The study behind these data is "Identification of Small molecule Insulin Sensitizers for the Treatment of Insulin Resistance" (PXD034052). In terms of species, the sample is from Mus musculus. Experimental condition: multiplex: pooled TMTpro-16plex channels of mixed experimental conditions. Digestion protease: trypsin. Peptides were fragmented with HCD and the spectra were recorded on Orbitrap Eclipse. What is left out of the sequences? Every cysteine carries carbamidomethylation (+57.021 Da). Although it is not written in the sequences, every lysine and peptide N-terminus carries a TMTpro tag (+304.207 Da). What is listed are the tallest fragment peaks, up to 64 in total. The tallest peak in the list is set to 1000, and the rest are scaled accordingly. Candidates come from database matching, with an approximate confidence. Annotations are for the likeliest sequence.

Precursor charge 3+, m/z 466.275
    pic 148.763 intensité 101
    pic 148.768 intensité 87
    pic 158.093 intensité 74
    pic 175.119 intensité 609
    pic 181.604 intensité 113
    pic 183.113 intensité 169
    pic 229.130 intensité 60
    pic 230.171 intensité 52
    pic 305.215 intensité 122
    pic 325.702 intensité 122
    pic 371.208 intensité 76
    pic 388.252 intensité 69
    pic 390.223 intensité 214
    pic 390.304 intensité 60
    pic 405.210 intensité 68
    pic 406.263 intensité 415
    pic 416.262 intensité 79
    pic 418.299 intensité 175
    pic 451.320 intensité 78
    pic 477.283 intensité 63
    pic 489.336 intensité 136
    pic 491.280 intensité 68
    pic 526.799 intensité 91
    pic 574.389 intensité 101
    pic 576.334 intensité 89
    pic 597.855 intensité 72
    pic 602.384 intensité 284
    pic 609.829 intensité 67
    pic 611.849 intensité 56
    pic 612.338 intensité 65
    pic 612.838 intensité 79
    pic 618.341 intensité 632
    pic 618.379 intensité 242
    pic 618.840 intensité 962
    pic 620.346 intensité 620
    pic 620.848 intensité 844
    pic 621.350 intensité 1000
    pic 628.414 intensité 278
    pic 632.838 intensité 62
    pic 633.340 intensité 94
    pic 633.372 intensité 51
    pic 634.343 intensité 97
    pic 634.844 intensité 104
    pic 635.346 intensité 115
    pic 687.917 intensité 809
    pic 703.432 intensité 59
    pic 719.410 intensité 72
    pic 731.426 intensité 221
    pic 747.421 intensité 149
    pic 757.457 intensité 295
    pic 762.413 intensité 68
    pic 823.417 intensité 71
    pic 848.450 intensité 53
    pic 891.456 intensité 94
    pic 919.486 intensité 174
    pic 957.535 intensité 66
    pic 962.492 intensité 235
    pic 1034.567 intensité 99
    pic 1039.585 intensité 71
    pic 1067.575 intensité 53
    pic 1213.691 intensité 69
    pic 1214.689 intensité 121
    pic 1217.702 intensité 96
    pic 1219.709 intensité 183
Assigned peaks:
- y1, 175.119
- y6, 628.414
- b3, 618.379
- y9-NH3, 962.492
- y7 2+, 390.223
- b1, 418.299
- b2, 489.336
- intact tag, 305.215
- y8-NH3, 891.456
- y4, 416.262
- y1-NH3, 158.093
- y7-NH3, 762.413
- a1, 390.304
- y2-NH3, 229.130
Best hit: IAEELVAVAR + a sodium ion in place of a proton (+21.982 Da) (site open)
Estimated probability: 0.90
From protein: Protein phosphatase 1F (Ppm1f, Q8CGA0)
Species: Mus musculus
Measured neutral mass: 1395.803 Da